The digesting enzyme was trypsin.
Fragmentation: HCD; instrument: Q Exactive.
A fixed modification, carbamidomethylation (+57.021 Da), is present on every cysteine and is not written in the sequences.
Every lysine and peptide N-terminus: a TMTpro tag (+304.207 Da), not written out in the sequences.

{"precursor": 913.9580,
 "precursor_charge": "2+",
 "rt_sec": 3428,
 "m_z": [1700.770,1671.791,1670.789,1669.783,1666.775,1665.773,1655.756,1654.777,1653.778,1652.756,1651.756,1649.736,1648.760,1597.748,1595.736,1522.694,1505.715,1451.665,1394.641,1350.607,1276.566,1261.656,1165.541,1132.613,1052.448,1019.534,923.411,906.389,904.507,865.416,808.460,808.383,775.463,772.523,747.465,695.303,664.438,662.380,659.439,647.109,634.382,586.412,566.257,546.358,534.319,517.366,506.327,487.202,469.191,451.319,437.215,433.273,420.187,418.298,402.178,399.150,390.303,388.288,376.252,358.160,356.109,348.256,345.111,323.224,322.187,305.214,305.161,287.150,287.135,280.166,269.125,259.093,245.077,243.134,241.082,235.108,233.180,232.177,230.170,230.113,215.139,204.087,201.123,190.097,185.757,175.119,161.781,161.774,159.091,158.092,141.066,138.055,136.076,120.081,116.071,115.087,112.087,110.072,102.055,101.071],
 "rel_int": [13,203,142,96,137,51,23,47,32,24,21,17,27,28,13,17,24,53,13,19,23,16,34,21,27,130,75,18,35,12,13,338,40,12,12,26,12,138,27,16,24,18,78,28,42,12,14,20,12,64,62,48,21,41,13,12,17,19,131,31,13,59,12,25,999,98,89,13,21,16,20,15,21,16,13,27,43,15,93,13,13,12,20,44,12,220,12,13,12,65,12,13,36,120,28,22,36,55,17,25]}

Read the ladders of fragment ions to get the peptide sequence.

The 2+ precursor ion, m/z 913.9580, has neutral mass 1825.901 Da.

y series, C-terminal end first, starting from the mass of water plus a proton (19.018):
y1 175.119: +156.101 = R
y2 322.187: +147.068 = F
y3 437.215: +115.028 = D
y4 566.257: +129.042 = E
y5 695.303: +129.046 = E
y6 808.383: +113.080 = L/I
y7 923.411: +115.028 = possibly D
y8 1052.448: +129.037 = E
y9 1165.541: +113.093 = L/I
y11 1394.641: +229.100 = a gap consistent with Q + T
y12 1451.665: +57.024 = G
MH+ - last y ion: 375.24 = A with the terminal +304.21

b series, read from the N-terminus, starting from a proton (1.007):
b1 376.252: +375.245 = A with the terminal +304.21
b2 433.273: +57.021 = G
b3 534.319: +101.046 = T
b4 662.380: +128.061 = Q
b5 775.463: +113.083 = L/I
b6 904.507: +129.044 = E
b7 1019.534: +115.027 = possibly D
b8 1132.613: +113.079 = L/I
b9 1261.656: +129.043 = E

Sequence with mass gaps: AGTQLE(115.027 Da)LEEDFR. I and L are not distinguished.

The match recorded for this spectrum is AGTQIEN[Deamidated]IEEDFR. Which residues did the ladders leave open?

115.027: N[Deamidated], 115.027 by calculation
Calculated mass 1825.902 Da; observed 1825.901 Da.

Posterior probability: 0.99
Peak assignments: 175.12 is y1, 322.19 is y2, 437.22 is y3, 566.26 is y4, 695.30 is y5, 808.38 is y6, 923.41 is y7, 1052.45 is y8, 1165.54 is y9, 1394.64 is y11, 1451.67 is y12, 376.25 is b1, 433.27 is b2, 534.32 is b3, 662.38 is b4, 775.46 is b5, 904.51 is b6, 1019.53 is b7, 1132.61 is b8, 1261.66 is b9, 158.09 is y1-NH3, 305.16 is y2-NH3, 420.19 is y3-NH3, 906.39 is y7-NH3, 1276.57 is y10-NH3, 348.26 is a1, 506.33 is a3, 634.38 is a4, 747.47 is a5, 215.14 is internal IE-CO, 230.11 is internal TQ, 241.08 is internal EE-H2O, 243.13 is internal IE, 245.08 is internal EN[Deamidated], 259.09 is internal EE, 269.13 is internal GTQ-H2O, 287.14 is internal GTQ, 358.16 is internal IEN[Deamidated], 487.20 is internal EN[Deamidated]IE, 101.07 is imm(Q), 102.06 is imm(E), 112.09 is imm(R-NH3), 120.08 is imm(F), 305.21 is tag ion